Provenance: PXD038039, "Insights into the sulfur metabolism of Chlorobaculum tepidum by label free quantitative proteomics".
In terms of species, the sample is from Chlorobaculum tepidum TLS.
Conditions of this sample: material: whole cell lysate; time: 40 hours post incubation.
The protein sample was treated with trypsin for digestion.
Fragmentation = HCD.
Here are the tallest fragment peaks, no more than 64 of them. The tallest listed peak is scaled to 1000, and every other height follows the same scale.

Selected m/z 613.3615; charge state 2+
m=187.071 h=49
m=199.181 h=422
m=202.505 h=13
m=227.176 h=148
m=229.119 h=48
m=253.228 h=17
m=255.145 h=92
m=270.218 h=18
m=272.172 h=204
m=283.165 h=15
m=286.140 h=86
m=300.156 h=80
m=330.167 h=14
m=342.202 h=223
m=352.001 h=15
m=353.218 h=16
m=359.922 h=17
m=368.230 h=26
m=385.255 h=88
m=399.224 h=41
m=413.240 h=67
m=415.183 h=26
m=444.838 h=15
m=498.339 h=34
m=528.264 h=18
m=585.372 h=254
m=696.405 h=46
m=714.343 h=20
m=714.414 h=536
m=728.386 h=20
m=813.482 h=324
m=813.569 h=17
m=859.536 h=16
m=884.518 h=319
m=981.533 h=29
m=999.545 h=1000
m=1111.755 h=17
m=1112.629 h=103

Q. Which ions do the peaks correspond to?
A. 187.07 -> int(DA); 199.18 -> a2; 227.18 -> b2; 229.12 -> int(LD); 255.15 -> y2-NH3; 272.17 -> y2; 286.14 -> int(DAV); 300.16 -> int(LDA); 330.17 -> int(ESL); 342.20 -> b3; 368.23 -> y3-NH3; 385.26 -> y3; 399.22 -> int(LDAV); 413.24 -> b4; 415.18 -> int(DAVE); 498.34 -> y4; 585.37 -> y5; 696.41 -> y6-H2O; 714.41 -> y6; 728.39 -> b7; 813.48 -> y7; 884.52 -> y8; 981.53 -> y9-H2O; 999.55 -> y9; 1112.63 -> y10

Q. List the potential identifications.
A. LLDAVESLLPR (near certain)

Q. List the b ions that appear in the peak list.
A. b2, b3, b4 and b7.

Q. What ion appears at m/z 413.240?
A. The peak at m/z 413.240 is the ion b4, which here means the first 4 residues (LLDA), charge 1+.

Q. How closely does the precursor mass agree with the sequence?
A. Calculated m/z 613.3612 implies an error of +0.5 ppm.